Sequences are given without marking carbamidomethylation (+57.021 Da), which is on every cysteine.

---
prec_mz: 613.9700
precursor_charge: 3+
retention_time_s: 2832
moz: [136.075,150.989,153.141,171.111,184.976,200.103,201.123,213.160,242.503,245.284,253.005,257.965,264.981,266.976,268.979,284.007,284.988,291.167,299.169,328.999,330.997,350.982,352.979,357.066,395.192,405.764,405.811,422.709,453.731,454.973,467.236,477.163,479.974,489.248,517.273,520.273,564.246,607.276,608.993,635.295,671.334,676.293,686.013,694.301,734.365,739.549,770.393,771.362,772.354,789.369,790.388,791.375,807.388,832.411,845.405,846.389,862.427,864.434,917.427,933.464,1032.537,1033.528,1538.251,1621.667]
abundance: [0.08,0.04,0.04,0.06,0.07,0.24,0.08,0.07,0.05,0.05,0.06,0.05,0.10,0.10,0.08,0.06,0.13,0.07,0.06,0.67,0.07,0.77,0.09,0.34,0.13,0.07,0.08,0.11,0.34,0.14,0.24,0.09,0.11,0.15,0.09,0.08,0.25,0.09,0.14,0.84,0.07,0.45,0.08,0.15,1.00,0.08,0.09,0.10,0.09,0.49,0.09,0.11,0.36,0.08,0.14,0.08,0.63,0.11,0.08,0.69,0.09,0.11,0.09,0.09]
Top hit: QSYDISIVAQVDQTGSK picked at isotope +1 (probable)
Protein match: Histone-arginine methyltransferase CARM1 (CARM1, Q86X55); Protein positions: 446-462; Species: Homo sapiens; Order not shown by the fragments: Q1-I5, Q13-T14, G15-K17
Annotated peaks: immonium Y = 136.075 | int VA = 171.111 | int AQ = 200.103 | int IS = 201.123 | int IV = 213.160 | y3 = 291.167 | int VAQ = 299.169 | y8-H2O^2+ = 422.709 | y9^2+ = 467.236 | b4-NH3 = 477.163 | y5 = 520.273 | b5 = 607.276 | y6 = 635.295 | b6-H2O = 676.293 | b6 = 694.301 | y7 = 734.365 | b7 = 807.388 | y8-NH3 = 845.405 | y8 = 862.427 | y9 = 933.464 | y10 = 1032.537

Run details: Derived from Homo sapiens. The peptides come from proteins digested with trypsin. Fragmentation type: HCD.